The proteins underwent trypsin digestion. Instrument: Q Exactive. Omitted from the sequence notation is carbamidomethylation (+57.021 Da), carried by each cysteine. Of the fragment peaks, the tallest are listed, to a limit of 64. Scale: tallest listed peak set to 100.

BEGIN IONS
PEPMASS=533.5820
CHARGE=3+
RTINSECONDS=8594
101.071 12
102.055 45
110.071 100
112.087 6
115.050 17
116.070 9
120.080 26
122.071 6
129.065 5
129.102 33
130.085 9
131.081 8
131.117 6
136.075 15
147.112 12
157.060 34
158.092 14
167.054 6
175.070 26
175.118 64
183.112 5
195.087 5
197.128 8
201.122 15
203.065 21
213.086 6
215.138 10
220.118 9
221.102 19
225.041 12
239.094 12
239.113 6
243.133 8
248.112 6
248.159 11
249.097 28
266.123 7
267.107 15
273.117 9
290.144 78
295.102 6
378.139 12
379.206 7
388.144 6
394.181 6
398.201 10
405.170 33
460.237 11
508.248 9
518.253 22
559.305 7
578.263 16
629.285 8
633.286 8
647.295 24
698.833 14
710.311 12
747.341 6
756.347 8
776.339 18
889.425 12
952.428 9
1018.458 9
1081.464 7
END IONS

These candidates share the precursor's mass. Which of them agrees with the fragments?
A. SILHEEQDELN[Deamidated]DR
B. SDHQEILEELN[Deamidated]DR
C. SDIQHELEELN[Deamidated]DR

Answer: C

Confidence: 99%
Marked peaks: 101.071 -> immonium Q, 102.055 -> immonium E, 110.071 -> immonium H, 112.087 -> immonium R-NH3, 158.092 -> y1-NH3, 175.070 -> a2, 175.118 -> y1, 203.065 -> b2, 215.138 -> internal EL-CO, 239.113 -> internal HE-CO, 243.133 -> internal EL, 249.097 -> internal HE-H2O, 266.123 -> internal QH, 267.107 -> internal HE, 273.117 -> y2-NH3, 290.144 -> y2, 379.206 -> internal IQH, 388.144 -> y3-NH3, 405.170 -> y3, 508.248 -> internal IQHE, 518.253 -> y4, 578.263 -> y9^2, 629.285 -> y5-H2O, 633.286 -> y10-H2O^2, 647.295 -> y5, 698.833 -> y11^2, 710.311 -> b6, 747.341 -> y12-H2O^2, 756.347 -> y12^2, 776.339 -> y6, 889.425 -> y7, 952.428 -> b8, 1018.458 -> y8, 1081.464 -> b9